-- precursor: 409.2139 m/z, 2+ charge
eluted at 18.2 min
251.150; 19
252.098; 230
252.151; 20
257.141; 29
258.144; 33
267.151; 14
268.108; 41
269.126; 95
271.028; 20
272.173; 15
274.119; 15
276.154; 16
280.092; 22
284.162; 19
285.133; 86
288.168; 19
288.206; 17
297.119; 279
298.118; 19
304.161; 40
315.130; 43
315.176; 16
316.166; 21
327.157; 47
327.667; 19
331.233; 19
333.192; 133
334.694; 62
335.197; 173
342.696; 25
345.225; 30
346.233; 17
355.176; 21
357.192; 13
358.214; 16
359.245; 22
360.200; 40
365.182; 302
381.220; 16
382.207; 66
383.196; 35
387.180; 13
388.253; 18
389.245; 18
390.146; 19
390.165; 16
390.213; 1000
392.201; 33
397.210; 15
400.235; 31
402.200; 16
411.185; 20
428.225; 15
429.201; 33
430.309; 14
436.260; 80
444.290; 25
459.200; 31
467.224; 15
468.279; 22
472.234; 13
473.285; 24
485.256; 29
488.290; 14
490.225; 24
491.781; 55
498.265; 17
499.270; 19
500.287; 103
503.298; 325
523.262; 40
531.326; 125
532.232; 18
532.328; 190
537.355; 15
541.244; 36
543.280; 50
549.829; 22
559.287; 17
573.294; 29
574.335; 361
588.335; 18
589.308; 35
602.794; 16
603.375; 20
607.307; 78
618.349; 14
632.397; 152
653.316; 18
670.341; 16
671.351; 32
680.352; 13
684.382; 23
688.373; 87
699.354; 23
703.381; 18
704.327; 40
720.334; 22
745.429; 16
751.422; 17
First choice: ENALGWK, 95%
Molecular formula: C37H56N10O11
Theoretical neutral mass: 816.4130 Da
Error: +0.3 ppm
Bonds covered: 5 of 6
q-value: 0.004
Protein: MbtH-like domain protein (MXAN_3118, Q1D7Q2)
Observed mass: 816.413 Da
Peaks accounted for:
- 252.15: y4(2+)
- 297.12: b3-H2O
- 315.13: b3
- 316.17: y2-NH3
- 333.19: y2
- 357.19: int. LGW
- 390.21: y3
- 411.19: b4-NH3
- 467.22: b5-H2O
- 503.30: y4
- 574.34: y5
- 671.35: y6-NH3
- 688.37: y6

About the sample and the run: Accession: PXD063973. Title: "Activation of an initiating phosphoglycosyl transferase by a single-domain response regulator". Source species: Myxococcus xanthus DK 1622. Recorded for this sample: strain: DK1622 background; material: cells. Digestion enzyme: trypsin. MS2 spectra: HCD, acquired on Orbitrap Exploris 480.